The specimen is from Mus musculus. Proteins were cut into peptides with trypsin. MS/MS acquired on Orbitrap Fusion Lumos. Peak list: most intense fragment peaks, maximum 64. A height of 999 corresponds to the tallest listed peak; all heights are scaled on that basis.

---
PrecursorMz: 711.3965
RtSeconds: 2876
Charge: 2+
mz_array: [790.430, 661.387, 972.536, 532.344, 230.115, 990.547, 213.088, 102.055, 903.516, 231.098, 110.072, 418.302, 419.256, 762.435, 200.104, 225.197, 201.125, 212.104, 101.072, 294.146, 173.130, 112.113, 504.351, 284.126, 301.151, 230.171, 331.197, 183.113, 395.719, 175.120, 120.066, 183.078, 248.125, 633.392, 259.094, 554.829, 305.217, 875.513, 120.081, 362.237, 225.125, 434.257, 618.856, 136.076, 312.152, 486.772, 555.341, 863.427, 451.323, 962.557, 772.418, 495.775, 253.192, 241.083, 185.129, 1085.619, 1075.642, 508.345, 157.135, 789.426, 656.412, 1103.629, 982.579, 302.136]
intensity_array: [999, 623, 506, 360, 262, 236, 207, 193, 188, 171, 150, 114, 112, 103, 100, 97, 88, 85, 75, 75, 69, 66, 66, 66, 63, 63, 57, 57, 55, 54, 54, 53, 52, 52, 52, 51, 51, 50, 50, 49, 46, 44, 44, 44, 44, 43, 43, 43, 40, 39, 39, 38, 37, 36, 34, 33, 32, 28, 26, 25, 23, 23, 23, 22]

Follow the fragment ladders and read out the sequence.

The precursor ion at m/z 711.3965 carries charge 2+, so its neutral mass is 1420.778 Da.

b fragments, read from the N-terminus, starting with one proton (1.007):
b1 362.237: +361.230 = G with the terminal +304.21
b2 419.256: +57.019 = G
b3 532.344: +113.088 = L/I
b4 661.387: +129.043 = E
b5 790.430: +129.043 = E
b6 903.516: +113.086 = L/I
b7 990.547: +87.031 = S
b8 1103.629: +113.082 = L/I
Remaining mass between the last b ion and MH+ - H2O: 300.15 = residues left unassigned

Together the steps give [TMTpro]-GGLEELSL[gap 300.15], with each open stretch written as its mass. Each L may be isoleucine.

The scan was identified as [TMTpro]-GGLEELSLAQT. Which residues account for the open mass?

300.15: AQT, 300.143 by calculation
The whole peptide comes to 1420.773 Da, against 1420.778 measured.

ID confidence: firm, 99%
Ions assigned: [(101.072, "imm(Q)"), (102.055, "y1-H2O"), (120.066, "y1"), (157.135, "LA-CO internal"), (173.130, "LS-CO internal"), (183.113, "LS-H2O internal"), (185.129, "LA internal"), (200.104, "AQ internal"), (201.125, "LS internal"), (230.115, "y2-H2O"), (231.098, "y2-NH3"), (241.083, "EE-H2O internal"), (248.125, "y2"), (259.094, "EE internal"), (301.151, "y3-H2O"), (302.136, "y3-NH3"), (305.217, "intact tag"), (362.237, "b1"), (419.256, "b2"), (504.351, "a3"), (532.344, "b3"), (633.392, "a4"), (661.387, "b4"), (762.435, "a5"), (772.418, "b5-H2O"), (790.430, "b5"), (903.516, "b6"), (962.557, "a7"), (972.536, "b7-H2O"), (990.547, "b7"), (1075.642, "a8"), (1085.619, "b8-H2O"), (1103.629, "b8")]